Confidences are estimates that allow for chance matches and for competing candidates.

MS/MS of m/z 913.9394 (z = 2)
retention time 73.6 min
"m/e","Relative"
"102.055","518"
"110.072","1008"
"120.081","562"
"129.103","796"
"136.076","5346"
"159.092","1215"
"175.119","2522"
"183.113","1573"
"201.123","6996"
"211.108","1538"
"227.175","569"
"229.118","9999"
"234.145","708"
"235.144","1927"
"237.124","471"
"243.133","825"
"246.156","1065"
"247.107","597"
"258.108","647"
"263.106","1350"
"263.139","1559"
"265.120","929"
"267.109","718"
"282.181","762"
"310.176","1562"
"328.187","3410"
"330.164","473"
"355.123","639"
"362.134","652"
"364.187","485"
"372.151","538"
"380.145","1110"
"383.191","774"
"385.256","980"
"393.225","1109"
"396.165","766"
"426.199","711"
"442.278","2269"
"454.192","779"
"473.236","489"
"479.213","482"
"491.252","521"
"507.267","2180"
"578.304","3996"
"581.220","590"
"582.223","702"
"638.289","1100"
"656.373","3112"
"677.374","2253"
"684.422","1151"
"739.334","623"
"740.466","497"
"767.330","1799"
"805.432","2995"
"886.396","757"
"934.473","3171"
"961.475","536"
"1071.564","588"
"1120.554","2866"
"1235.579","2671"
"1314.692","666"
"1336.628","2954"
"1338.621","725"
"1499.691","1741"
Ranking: {"EVVYTDWEQVANFAR": "high"}
Modifications: none | Formula: C83H119N21O26 | Theoretical neutral mass: 1825.8635 Da | Precursor mass error: +0.4 ppm | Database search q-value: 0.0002 | Order taken from the database: E1-V2
Fragment annotation: a1 = 102.055 | F immonium = 120.081 | Y immonium = 136.076 | W immonium = 159.092 | y1 = 175.119 | a2 = 201.123 | b2-H2O = 211.108 | b2 = 229.118 | internal VY-CO = 235.144 | internal YT-CO = 237.124 | y2 = 246.156 | internal YT-H2O = 247.107 | internal EQ = 258.108 | internal VY = 263.139 | internal YT = 265.120 | b3-H2O = 310.176 | b3 = 328.187 | internal YTD-H2O = 362.134 | internal VYT = 364.187 | internal YTD = 380.145 | y3 = 393.225 | b4-H2O = 473.236 | internal VYTD = 479.213 | b4 = 491.252 | y4 = 507.267 | y5 = 578.304 | y6 = 677.374 | y7 = 805.432 | y8 = 934.473 | y9 = 1120.554 | y10 = 1235.579 | y11 = 1336.628 | y12 = 1499.691

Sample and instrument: The protease here was trypsin. Mass spectrometer Q Exactive HF, fragmentation HCD.